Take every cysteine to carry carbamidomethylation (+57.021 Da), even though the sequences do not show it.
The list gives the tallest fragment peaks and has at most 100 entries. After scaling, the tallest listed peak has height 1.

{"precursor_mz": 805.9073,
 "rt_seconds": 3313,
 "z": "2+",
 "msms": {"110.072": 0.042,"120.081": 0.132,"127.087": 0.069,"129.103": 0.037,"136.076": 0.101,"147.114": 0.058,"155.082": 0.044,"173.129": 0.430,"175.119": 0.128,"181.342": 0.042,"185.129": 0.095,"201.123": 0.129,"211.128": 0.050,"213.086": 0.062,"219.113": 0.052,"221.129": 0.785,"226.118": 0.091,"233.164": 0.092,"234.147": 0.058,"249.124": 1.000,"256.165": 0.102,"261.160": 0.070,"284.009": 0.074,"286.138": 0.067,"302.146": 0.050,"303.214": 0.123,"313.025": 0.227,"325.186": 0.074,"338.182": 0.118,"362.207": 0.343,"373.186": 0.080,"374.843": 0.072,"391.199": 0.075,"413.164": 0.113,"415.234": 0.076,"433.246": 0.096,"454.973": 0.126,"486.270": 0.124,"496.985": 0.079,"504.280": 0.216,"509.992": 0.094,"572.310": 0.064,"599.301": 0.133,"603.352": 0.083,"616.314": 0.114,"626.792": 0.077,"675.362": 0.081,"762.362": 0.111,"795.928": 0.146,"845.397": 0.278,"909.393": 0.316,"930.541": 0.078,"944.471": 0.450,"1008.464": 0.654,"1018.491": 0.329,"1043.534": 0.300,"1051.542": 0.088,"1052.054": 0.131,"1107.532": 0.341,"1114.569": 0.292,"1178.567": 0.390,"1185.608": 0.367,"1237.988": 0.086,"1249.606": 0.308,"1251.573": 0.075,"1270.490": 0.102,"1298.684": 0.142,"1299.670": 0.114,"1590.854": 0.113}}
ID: TFIAAVVM[Oxidation]YNFYR
Confidence in the match: firm
Competing matches: none
Modifications: oxidation on M8
Elemental formula: C77H111N17O19S
Bond coverage: 9 of 12
Source protein: Fanconi anemia group M protein (FANCM, Q8IYD8)
Protein positions: 118-130
Protein's organism: Homo sapiens
Measured neutral mass: 1609.800 Da
Order not fixed by the main ion series: T1-F2, Y9-F11
Fragment assignments:
120.081	Imm-F
136.076	Imm-Y
175.119	y1
185.129	internal IA
221.129	a2
233.164	internal FI-CO
249.124	b2
256.165	internal IAA
261.160	internal FI
338.182	y2
362.207	b3
415.234	b4-H2O
433.246	b4
486.270	b5-H2O
504.280	b5
603.352	b6
762.362	y5
845.397	y6-CH4SO
909.393	y6
1008.464	y7
1043.534	y8-CH4SO
1107.532	y8
1114.569	y9-CH4SO
1178.567	y9
1185.608	y10-CH4SO
1249.606	y10
1298.684	y11-CH4SO

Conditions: Organism of origin: Homo sapiens. Digestion of the proteins employed trypsin. Fragmentation by HCD.